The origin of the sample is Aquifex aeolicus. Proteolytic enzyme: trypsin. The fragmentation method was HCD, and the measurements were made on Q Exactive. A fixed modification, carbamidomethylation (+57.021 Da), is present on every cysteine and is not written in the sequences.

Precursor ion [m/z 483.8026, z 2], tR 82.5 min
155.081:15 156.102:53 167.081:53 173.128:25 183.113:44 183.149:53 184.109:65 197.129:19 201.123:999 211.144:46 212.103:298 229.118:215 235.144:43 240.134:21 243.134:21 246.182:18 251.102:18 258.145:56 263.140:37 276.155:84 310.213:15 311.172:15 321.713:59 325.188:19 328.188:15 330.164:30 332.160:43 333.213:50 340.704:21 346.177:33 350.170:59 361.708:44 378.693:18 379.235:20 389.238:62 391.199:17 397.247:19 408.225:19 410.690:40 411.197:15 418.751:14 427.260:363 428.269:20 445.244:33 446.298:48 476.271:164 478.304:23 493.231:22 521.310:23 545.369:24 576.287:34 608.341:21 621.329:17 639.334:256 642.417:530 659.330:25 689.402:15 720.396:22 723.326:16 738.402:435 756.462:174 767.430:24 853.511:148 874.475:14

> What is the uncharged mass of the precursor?
(m/z − 1.00728) × 2 = 965.591 Da.

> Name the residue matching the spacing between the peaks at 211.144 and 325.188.
Gap 114.044: asparagine (N), residue mass 114.043.

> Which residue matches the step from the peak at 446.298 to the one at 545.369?
The gap is 99.071, which matches valine (V), residue mass 99.068.

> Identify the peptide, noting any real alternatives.
#1 IPNPVLSVK [99%]

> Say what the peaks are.
246.18 y2 +VK, 333.21 y3 +S, 446.30 y4 +L, 545.37 y5 +V, 642.42 y6 +P, 321.71 y6++, 756.46 y7 +N, 853.51 y8 +P, 427.26 y8++, 211.14 b2 +IP, 325.19 b3 +N, 521.31 b5 +PV, 418.75 y8-NH3++, 183.15 a2, 310.21 int. PVL, 311.17 int. NPV, 397.25 int. PVLS, 408.23 int. PNPV, 608.34 int. PNPVLS

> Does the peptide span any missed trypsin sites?
Zero.

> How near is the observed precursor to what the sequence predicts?
The error is -0.3 ppm, given a calculated m/z of 483.8028.

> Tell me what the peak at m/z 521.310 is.
The signal at m/z 521.310 corresponds to b5, namely the first 5 residues (IPNPV), charge 1+.